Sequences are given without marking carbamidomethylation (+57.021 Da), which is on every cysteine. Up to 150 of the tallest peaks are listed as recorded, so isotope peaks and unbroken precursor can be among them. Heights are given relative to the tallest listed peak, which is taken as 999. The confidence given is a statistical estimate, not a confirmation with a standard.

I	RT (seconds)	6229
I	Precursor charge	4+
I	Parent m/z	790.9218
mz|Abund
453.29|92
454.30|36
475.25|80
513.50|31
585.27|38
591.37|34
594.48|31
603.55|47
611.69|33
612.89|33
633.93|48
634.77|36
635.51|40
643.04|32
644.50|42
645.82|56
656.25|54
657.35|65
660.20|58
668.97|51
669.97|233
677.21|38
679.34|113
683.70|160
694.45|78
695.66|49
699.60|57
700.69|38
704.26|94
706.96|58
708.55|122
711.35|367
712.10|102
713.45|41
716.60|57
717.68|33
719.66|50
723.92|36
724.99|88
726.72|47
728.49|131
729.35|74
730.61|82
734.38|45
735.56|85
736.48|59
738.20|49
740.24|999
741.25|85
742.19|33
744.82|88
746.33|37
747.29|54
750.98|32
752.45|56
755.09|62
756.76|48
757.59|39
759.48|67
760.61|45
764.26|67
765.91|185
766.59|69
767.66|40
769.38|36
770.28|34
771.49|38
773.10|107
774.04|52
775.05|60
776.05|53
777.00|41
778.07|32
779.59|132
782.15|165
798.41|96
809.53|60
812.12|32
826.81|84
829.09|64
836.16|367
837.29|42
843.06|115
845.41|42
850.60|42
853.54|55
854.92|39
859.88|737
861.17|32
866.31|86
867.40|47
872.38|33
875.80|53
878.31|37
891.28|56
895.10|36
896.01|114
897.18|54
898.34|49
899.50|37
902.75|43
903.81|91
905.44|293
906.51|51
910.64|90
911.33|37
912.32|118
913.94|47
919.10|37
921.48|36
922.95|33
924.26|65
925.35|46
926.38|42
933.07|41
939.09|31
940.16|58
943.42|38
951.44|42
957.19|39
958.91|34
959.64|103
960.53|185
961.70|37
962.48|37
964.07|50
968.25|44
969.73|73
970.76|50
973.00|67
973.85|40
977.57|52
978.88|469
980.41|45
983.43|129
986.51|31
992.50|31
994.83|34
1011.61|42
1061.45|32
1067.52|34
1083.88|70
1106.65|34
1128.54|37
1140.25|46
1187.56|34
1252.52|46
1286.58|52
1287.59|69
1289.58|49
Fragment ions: [(905.44, "y7"), (453.29, "y7++"), (708.55, "y12++"), (773.10, "y13++ +E"), (910.64, "y15++ +KF"), (475.25, "b3 +CWQ"), (735.56, "b11++"), (704.26, "a5"), (906.51, "y7 M+1")]
Plausible peptides:
* CWQKERAERPKFEQIVGILDKM[+15.9949]IRN (very low, 20%)
* KDARDAEQLSKN[+0.9840]KVTHILSVHDSARPML (very low, 15%)
* KDARDAEQLSKNKVTHILSVHDSARPML picked at isotope +1 (very low, 10%)
* KDARDAEQ[+0.9840]LSKNKVTHILSVHDSARPML (very low, 5%)

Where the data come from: Sample organism: Homo sapiens. The digestion used chymotrypsin. Ion dissociation was performed by CID. Fragment masses are of low resolution, good to about 0.5 m/z.